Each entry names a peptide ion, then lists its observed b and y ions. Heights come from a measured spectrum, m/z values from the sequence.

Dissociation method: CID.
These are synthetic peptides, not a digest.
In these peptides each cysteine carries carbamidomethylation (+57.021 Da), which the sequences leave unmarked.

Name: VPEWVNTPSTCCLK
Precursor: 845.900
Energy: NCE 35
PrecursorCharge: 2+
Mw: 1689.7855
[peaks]
326.171 ... 5 b3
420.228 ... 4 y3
512.250 ... 26 b4
580.258 ... 5 y4
611.319 ... 22 b5
681.306 ... 7 y5
683.318 ... 7 y11^2+
725.362 ... 13 b6
768.338 ... 6 y6
796.366 ... 45 y13^2+
826.409 ... 13 b7
865.391 ... 100 y7
966.438 ... 35 y8
1010.494 ... 2 b9
1080.481 ... 90 y9
1111.542 ... 1 b10
1179.550 ... 45 y10
1271.573 ... 2 b11
1365.629 ... 19 y11
1431.603 ... 2 b12
1494.672 ... 9 y12
1544.687 ... 4 b13

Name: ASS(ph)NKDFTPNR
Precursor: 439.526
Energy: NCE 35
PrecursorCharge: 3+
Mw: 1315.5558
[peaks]
159.076 ... 3 b2
175.119 ... 3 y1
193.611 ... 13 y3^2+
244.135 ... 7 y4^2+
284.610 ... 3 b5^2+
289.162 ... 4 y2
317.669 ... 4 y5^2+
326.075 ... 5 b3
342.123 ... 10 b6^2+
375.182 ... 6 y6^2+
386.215 ... 100 y3
415.658 ... 10 b7^2+
466.181 ... 25 b8^2+
487.262 ... 14 y4
496.251 ... 3 y8^2+
514.708 ... 1 b9^2+
568.213 ... 1 b5
571.729 ... 3 b10^2+
579.751 ... 11 y9^2+
623.267 ... 5 y10^2+
634.331 ... 4 y5
683.240 ... 4 b6
749.358 ... 2 y6
830.308 ... 4 b7
931.356 ... 3 b8

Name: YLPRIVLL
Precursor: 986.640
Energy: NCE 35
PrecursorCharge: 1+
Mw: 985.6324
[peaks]
530.309 ... 56 b4
613.440 ... 3 y5
643.393 ... 18 b5
710.492 ... 76 y6
742.461 ... 34 b6
823.576 ... 12 y7
855.545 ... 100 b7

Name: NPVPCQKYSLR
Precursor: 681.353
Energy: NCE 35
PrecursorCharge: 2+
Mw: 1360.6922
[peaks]
212.103 ... 4 b2
311.171 ... 15 b3
375.235 ... 1 y3
477.745 ... 2 y7^2+
526.271 ... 28 y8^2+
538.298 ... 4 y4
575.805 ... 16 y9^2+
624.332 ... 12 y10^2+
666.393 ... 4 y5
794.452 ... 1 y6
954.483 ... 2 y7
1051.535 ... 100 y8
1150.604 ... 2 y9
1187.588 ... 2 b10

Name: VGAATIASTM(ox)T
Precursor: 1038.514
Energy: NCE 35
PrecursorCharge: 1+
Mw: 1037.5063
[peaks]
368.149 ... 10 y3
400.219 ... 2 b5
455.181 ... 8 y4
513.303 ... 32 b6
526.218 ... 52 y5
584.340 ... 74 b7
639.302 ... 42 y6
671.372 ... 14 b8
740.349 ... 34 y7
772.420 ... 28 b9
811.387 ... 14 y8
882.424 ... 14 y9
919.455 ... 100 b10
939.445 ... 8 y10

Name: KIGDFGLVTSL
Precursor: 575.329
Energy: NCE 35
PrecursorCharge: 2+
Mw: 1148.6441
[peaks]
219.134 ... 31 y2
242.186 ... 2 b2
299.208 ... 2 b3
320.182 ... 36 y3
414.235 ... 12 b4
415.742 ... 4 b8^2+
419.250 ... 17 y4
466.266 ... 8 b9^2+
509.782 ... 25 b10^2+
532.334 ... 2 y5
561.303 ... 12 b5
589.356 ... 6 y6
618.325 ... 3 b6
731.409 ... 45 b7
736.424 ... 9 y7
830.477 ... 100 b8
851.451 ... 1 y8
908.472 ... 5 y9
931.525 ... 58 b9
1018.557 ... 14 b10

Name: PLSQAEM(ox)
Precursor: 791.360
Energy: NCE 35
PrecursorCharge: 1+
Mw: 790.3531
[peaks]
295.096 ... 4 y2
298.176 ... 4 b3
366.133 ... 9 y3
426.235 ... 18 b4
494.192 ... 7 y4
497.272 ... 30 b5
581.224 ... 21 y5
626.314 ... 100 b6

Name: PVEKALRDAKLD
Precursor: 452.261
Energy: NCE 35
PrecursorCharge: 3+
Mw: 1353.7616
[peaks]
134.045 ... 7 y1
197.128 ... 15 b2
227.637 ... 3 b4^2+
247.129 ... 9 y2
263.155 ... 1 b5^2+
319.697 ... 2 b6^2+
326.171 ... 7 b3
359.198 ... 7 y6^2+
375.224 ... 7 y3
415.740 ... 9 y7^2+
446.261 ... 70 y4
455.261 ... 1 b8^2+
490.780 ... 13 b9^2+
515.306 ... 34 y9^2+
525.303 ... 25 b5
554.827 ... 56 b10^2+
561.288 ... 20 y5
579.828 ... 100 y10^2+
611.369 ... 58 b11^2+
629.362 ... 79 y11^2+
638.387 ... 4 b6
717.389 ... 1 y6
830.473 ... 2 y7
901.510 ... 2 y8
980.552 ... 1 b9